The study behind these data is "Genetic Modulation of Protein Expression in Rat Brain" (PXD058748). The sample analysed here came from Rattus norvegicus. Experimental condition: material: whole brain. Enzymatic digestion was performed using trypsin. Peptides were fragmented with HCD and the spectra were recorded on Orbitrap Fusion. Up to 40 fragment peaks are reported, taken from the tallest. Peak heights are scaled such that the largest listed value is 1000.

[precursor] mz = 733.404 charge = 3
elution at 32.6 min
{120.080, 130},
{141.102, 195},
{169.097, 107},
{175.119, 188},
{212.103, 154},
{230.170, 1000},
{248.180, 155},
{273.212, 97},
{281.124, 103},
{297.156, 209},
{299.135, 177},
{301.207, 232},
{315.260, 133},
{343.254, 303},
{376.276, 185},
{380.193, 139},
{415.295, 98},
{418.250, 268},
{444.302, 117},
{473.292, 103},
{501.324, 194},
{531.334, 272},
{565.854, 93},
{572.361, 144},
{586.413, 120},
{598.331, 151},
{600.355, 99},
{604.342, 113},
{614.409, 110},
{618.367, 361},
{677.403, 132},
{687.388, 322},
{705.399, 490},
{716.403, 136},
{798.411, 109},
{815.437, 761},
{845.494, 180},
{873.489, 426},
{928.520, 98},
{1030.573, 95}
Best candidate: (+229.16)-STLSSPAPAQTLPNSITQR, 99%
Formula: C91[13C]4H161N26[15N]O32
Intensity explained: 68%
Backbone bonds with an ion: 9 of 18
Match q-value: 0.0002
Observed mass: 2197.190 Da
Peaks accounted for:
ion	m/z
internal PA-CO	141.102
internal PA	169.097
y1	175.119
internal PN	212.103
cleaved tag	230.170
internal PNS-H2O	281.124
internal PAQ	297.156
internal PNS	299.135
b2	418.250
b3	531.334
b4-H2O	600.355
y5	604.342
b4	618.367
a5	677.403
b5-H2O	687.388
b5	705.399
y7-NH3	798.411
y7	815.437
a7	845.494
b7	873.489
y8	928.520